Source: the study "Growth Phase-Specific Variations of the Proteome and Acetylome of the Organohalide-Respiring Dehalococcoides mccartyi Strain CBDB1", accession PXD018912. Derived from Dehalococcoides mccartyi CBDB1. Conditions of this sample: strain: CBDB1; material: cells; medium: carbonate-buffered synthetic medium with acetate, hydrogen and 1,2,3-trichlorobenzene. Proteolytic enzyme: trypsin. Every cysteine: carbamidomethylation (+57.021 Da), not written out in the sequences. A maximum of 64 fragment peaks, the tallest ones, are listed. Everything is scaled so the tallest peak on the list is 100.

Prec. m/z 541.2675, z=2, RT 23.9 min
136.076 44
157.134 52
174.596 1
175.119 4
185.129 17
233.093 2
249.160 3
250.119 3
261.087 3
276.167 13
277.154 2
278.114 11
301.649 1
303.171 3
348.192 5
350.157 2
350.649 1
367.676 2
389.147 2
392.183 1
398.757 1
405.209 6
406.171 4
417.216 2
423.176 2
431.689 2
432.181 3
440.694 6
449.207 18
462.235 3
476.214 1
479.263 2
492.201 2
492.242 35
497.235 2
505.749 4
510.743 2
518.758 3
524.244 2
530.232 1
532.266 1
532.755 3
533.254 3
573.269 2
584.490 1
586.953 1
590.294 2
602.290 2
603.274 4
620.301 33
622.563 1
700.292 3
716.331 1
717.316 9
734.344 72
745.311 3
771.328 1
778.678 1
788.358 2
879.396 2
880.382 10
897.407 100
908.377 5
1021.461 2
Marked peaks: imm. Y at 136.076; a2 at 157.134; y1 at 175.119; b2 at 185.129; int(LY-CO) at 249.160; int(YN-CO) at 250.119; y2 at 276.167; int(LY) at 277.154; int(YN) at 278.114; y5-H2O(2+) at 301.649; b3 at 348.192; y6(2+) at 367.676; y3 at 405.209; int(YNQ) at 406.171; y7-NH3(2+) at 440.694; y7(2+) at 449.207; b4 at 462.235; y4 at 492.242; y8-NH3(2+) at 497.235; y8(2+) at 505.749; precursor-H2O(2+) at 532.266; precursor-NH3(2+) at 532.755; precursor-NH3(2+) M+1 at 533.254; b5-NH3 at 573.269; b5 at 590.294; y5-H2O at 602.290; y5-NH3 at 603.274; y5 at 620.301; y6-H2O at 716.331; y6-NH3 at 717.316; y6 at 734.344; b7-H2O at 788.358; y7-H2O at 879.396; y7-NH3 at 880.382; y7 at 897.407
Peptide call: ALYNQSETR
Estimated probability: 99%
PTMs: none
Formula: C45H72N14O17
Calculated mass: 1080.5200 Da
Precursor error: +0.4 ppm
Matched intensity: 89%
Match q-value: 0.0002
Source protein: Trigger factor (tig, Q3ZX83)
Location: 396-404
Precursor neutral mass: 1080.520 Da
Residues whose order the peaks leave open: none